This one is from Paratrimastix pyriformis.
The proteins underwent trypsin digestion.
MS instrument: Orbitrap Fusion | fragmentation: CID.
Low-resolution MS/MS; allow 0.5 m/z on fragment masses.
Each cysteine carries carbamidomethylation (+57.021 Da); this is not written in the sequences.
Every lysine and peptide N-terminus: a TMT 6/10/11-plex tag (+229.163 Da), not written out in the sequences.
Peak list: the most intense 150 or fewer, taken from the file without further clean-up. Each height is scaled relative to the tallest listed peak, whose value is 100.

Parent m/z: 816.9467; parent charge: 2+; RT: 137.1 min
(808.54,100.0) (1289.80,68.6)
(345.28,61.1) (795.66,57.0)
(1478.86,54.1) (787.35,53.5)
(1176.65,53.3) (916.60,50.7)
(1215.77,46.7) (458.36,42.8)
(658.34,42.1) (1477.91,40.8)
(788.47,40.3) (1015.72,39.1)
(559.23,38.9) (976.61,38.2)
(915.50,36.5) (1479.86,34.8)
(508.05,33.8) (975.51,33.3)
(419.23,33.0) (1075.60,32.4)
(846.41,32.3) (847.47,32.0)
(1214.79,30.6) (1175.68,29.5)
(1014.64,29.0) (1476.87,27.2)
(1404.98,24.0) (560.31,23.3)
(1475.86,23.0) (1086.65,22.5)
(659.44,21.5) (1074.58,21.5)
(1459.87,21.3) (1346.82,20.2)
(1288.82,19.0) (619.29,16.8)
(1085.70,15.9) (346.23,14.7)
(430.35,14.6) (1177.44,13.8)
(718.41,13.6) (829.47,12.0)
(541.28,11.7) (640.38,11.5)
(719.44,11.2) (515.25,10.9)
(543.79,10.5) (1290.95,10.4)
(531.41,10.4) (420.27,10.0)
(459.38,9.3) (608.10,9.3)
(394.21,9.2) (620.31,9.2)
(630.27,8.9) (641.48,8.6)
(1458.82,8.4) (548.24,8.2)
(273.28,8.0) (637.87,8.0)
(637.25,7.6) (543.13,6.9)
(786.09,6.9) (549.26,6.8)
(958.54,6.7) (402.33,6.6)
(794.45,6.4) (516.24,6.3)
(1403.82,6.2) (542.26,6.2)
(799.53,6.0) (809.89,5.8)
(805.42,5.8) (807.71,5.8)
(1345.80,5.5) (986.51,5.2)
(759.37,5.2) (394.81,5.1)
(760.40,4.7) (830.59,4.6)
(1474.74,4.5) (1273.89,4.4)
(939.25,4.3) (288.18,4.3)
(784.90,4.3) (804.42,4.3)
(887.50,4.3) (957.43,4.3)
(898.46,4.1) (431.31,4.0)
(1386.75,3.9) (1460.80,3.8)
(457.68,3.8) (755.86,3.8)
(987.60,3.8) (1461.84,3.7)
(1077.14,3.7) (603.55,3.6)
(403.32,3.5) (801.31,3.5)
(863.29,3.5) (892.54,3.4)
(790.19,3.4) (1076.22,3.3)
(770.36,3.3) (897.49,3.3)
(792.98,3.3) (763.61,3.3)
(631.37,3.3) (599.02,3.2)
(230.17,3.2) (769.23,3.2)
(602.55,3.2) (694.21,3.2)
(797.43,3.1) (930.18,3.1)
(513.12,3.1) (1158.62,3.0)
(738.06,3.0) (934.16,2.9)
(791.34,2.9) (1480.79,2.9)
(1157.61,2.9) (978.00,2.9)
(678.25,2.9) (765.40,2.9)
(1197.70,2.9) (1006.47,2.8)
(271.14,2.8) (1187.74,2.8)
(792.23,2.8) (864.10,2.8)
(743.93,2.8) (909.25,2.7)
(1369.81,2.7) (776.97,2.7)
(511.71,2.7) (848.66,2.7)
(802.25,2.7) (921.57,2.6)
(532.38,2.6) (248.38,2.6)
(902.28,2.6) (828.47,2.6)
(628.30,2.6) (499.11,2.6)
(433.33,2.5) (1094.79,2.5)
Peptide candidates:
1) DLTVEQVAEMLR: 99%
Calculated mass: 1631.8755 Da; Explained intensity: 36%; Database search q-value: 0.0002; Protein: Protein transport protein SEC23 (PAPYR_9636, A0ABQ8UF08); Organism: Paratrimastix pyriformis
Annotated peaks: y2 288.18; y3 419.23; y4 548.24; y5 619.29; y6 718.41; y7 846.41; y8 975.51; y9 1074.58; y10 1175.68; y11 1288.82; b1 345.28; b2 458.36; b3 559.23; b4 658.34; b5 787.35; b6 915.50; b7 1014.64; b8 1085.70; b9 1214.79; b10 1345.80; b11 1458.82; y2-NH3 271.14; y7-H2O 828.47; y7-NH3 829.47; y8-H2O 957.43; y10-H2O 1157.61; y10-NH3 1158.62; b3-H2O 541.28; b4-H2O 640.38; b6-H2O 897.49; b6-NH3 898.46; b9-NH3 1197.70; a2 430.35; a3 531.41; a4 630.27; a5 759.37; y3 13C 420.27; b2 13C 459.38; b4 13C 659.44; y7-NH3 13C 830.59